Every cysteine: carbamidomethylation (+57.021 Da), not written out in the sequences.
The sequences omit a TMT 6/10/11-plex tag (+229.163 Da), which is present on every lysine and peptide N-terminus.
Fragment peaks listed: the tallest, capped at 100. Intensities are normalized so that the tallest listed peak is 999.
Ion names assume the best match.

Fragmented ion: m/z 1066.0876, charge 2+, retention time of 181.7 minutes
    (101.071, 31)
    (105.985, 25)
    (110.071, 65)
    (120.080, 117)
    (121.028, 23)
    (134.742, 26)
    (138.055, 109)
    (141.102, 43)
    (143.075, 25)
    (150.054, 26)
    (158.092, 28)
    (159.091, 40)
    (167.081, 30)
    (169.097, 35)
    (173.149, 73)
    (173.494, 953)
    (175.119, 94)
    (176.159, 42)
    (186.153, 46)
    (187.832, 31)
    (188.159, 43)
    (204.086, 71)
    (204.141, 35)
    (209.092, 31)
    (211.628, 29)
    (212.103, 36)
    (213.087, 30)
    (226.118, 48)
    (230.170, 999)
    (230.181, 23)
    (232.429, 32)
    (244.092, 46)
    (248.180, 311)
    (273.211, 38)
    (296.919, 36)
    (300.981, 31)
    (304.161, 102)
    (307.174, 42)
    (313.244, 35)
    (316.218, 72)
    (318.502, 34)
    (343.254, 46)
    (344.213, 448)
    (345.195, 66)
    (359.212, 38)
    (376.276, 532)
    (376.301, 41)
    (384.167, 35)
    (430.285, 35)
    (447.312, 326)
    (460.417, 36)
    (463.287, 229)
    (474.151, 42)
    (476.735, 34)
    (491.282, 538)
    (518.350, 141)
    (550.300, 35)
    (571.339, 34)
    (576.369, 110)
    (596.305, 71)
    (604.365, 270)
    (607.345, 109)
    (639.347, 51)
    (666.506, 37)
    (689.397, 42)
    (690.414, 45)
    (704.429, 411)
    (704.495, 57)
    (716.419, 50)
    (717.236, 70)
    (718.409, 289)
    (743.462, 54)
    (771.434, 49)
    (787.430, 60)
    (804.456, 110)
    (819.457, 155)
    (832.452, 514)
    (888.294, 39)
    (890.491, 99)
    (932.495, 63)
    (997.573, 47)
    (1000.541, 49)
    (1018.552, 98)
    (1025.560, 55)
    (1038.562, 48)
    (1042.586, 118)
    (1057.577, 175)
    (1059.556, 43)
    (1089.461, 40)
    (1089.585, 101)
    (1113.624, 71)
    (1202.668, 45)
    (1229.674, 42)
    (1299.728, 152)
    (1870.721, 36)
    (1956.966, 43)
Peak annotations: 376.28 y1+ +K | 447.31 y2+ +A | 518.35 y3+ +A | 704.43 y4+ +W | 819.46 y5+ +D | 890.49 y6+ +A | 1018.55 y7+ +Q | 1089.59 y8+ +A | 1202.67 y9+ +L | 1299.73 y10+ +P | 344.21 b1+ +N | 491.28 b2+ +F | 604.37 b3+ +I | 718.41 b4+ +N | 832.45 b5+ +N | 1042.59 b7+ +PL | 1113.62 b8+ +A | 430.29 y2-NH3+ | 1000.54 y7-H2O+ | 1025.56 b7-NH3+ | 316.22 a1+ | 463.29 a2+ | 576.37 a3+ | 690.41 a4+ | 804.46 a5+ | 1057.58 parent-NH3++ | 212.10 int. NP | 596.31 int. PLAQAD | 101.07 immonium Q | 120.08 immonium F | 159.09 immonium W | 230.17 tag ion
First choice: NFINNPLAQADWAAK
Confidence: 0.99
Theoretical neutral mass: 2130.1628 Da | Bonds covered: 14 of 14 | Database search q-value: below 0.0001 | Neutral mass: 2130.161 Da | Order not fixed by the main ion series: none

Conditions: Organism of origin: Sus scrofa domesticus. The digest was prepared with trypsin. Spectra were recorded on Orbitrap Fusion using HCD fragmentation.